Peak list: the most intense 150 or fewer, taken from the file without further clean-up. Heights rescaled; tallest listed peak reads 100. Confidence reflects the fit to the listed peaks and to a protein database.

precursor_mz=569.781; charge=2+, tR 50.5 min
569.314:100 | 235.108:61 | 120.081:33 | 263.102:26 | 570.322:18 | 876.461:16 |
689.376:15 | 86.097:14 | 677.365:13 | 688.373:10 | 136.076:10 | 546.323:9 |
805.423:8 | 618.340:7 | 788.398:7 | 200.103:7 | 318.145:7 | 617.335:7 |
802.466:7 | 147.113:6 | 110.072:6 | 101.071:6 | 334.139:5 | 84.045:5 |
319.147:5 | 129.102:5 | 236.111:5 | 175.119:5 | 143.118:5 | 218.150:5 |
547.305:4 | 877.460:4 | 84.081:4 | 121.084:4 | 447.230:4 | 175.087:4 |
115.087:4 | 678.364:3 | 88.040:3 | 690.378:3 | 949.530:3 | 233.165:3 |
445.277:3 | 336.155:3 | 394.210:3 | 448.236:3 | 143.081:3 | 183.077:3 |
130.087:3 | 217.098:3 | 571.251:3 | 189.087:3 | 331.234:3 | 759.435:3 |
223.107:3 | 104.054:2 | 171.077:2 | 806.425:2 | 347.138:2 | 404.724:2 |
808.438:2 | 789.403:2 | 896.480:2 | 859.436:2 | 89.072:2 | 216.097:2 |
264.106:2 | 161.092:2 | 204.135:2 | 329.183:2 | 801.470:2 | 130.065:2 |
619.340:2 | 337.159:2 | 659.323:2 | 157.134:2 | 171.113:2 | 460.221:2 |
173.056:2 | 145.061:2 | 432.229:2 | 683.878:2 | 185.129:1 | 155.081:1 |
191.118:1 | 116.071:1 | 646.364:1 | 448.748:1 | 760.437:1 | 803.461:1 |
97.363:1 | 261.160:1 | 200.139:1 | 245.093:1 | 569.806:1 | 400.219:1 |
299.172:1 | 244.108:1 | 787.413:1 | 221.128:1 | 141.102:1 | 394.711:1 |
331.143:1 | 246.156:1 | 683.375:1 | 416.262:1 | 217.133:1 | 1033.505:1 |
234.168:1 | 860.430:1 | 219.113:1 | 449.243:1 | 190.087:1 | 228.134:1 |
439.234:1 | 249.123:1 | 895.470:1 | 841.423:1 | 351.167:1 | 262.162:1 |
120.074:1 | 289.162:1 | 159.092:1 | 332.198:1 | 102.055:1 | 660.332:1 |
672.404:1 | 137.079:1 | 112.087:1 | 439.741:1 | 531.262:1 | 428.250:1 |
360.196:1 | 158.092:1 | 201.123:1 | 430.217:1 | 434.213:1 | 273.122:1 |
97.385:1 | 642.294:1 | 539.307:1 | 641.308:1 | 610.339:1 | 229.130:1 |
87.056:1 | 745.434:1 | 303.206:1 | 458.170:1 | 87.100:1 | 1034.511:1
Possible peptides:
1. DFAQMTNLAK (confidence 0.99)
Modified residues: none
Elemental formula: C49H79N13O16S
Intensity explained: 47%
Bonds covered: 8 of 9
Protein: Dual-specificity RNA methyltransferase RlmN (rlmN, A1B4Z8)
Precursor neutral mass: 1137.547 Da
Stretches of unproven order: D1-F2
Interpreted peaks: 147.11 is y1 | 218.15 is y2 | 331.23 is y3 | 445.28 is y4 | 546.32 is y5 | 677.37 is y6 | 805.42 is y7 | 876.46 is y8 | 263.10 is b2 | 334.14 is b3 | 129.10 is y1-H2O | 130.09 is y1-NH3 | 200.14 is y2-H2O | 201.12 is y2-NH3 | 428.25 is y4-NH3 | 787.41 is y7-H2O | 788.40 is y7-NH3 | 394.21 is y7-H2O²⁺ | 859.44 is y8-NH3 | 430.22 is y8-NH3²⁺ | 245.09 is b2-H2O | 88.04 is a1 | 235.11 is a2 | 157.13 is int LA-CO | 185.13 is int LA | 191.12 is int FA-CO | 200.10 is int AQ | 216.10 is int TN | 219.11 is int FA | 228.13 is int NL | 299.17 is int NLA | 329.18 is int TNL | 331.14 is int AQM | 347.14 is int MTN | 400.22 is int TNLA | 460.22 is int MTNL | 84.05 is Imm-Q-NH3 | 84.08 is Imm-K-NH3 | 86.10 is Imm-L/I | 87.06 is Imm-N | 101.07 is Imm-Q | 104.05 is Imm-M | 120.08 is Imm-F | 87.10 is Imm-L/I M+1 | 121.08 is Imm-F M+1 | 236.11 is a2 M+1 | 264.11 is b2 M+1 | 394.71 is y7-H2O²⁺ M+1 | 678.36 is y6 M+1 | 789.40 is y7-NH3 M+1 | 806.43 is y7 M+1 | 877.46 is y8 M+1

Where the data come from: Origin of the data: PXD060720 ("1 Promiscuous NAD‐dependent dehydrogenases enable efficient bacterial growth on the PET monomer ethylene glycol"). Sample organism: Paracoccus denitrificans SD1. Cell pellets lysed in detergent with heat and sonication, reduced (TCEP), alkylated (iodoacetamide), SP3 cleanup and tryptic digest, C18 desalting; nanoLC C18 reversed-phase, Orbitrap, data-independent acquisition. Proteins were subjected to digestion with trypsin. Instrument: Orbitrap Exploris 480, HCD.